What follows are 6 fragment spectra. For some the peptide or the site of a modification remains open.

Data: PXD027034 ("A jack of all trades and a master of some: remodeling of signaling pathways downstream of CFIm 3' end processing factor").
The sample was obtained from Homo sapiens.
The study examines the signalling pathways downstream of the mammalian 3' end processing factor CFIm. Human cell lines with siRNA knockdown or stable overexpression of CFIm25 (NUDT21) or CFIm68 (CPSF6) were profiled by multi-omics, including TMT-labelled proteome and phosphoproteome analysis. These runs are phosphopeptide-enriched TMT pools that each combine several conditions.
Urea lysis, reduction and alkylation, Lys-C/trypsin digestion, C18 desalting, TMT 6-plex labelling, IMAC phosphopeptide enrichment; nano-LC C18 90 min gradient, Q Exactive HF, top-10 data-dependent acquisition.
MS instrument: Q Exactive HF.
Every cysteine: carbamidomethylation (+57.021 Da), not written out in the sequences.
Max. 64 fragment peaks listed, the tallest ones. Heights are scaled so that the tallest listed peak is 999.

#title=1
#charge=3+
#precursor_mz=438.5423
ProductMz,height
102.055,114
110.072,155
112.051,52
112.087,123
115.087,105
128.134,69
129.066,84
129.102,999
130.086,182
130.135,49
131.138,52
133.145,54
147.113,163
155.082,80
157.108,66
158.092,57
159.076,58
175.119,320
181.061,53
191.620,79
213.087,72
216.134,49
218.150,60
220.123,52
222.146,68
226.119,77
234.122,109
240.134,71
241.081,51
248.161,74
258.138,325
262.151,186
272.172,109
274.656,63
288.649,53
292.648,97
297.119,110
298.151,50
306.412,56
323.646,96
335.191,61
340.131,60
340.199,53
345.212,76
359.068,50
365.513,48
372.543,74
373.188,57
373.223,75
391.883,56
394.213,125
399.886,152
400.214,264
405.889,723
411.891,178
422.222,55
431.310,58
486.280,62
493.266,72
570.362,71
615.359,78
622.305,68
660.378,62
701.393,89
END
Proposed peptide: not identified

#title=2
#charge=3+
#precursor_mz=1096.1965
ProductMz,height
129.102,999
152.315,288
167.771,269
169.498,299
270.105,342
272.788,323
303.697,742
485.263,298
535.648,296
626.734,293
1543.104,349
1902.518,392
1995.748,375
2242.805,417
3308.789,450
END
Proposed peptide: not identified

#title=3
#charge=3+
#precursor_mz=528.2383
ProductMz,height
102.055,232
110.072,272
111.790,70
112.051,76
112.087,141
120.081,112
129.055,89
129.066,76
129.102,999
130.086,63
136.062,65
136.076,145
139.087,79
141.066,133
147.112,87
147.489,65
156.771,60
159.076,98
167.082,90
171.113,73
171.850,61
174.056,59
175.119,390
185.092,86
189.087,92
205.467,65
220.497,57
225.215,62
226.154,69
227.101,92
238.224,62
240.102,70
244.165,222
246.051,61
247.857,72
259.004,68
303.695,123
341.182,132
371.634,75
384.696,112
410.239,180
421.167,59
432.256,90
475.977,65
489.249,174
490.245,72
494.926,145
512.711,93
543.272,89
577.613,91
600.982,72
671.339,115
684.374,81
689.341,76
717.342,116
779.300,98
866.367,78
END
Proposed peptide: none found

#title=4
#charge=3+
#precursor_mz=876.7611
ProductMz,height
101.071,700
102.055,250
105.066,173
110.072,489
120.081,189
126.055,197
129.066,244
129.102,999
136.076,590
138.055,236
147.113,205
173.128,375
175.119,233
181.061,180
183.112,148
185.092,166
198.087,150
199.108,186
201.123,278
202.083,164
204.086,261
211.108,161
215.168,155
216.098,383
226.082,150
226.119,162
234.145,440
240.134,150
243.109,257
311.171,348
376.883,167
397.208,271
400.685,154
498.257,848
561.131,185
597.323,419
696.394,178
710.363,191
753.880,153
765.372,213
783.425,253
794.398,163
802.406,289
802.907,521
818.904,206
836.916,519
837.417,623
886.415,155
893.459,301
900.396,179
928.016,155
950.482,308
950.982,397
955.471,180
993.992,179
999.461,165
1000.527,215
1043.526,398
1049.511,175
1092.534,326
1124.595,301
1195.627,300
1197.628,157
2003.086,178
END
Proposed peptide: unidentified

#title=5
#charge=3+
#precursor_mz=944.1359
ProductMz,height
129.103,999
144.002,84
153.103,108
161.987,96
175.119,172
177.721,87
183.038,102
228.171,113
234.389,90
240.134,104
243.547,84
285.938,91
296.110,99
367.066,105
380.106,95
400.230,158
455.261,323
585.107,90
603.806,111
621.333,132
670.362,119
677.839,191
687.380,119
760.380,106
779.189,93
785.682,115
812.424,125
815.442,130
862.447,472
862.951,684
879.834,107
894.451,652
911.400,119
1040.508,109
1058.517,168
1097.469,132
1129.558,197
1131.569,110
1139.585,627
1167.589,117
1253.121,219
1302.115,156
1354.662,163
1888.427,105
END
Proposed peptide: unidentified

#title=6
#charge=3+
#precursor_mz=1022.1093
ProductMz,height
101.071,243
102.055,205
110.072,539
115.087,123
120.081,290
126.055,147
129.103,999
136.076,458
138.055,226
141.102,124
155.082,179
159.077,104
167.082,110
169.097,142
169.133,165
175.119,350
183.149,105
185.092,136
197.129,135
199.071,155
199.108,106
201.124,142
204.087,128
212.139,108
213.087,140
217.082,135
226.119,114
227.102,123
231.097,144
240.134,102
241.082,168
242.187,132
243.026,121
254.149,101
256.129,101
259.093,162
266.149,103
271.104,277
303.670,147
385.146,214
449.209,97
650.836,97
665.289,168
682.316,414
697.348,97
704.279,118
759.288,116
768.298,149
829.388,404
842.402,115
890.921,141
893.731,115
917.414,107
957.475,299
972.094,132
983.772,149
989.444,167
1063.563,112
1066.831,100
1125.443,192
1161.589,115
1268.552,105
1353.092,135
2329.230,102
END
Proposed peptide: no reliable match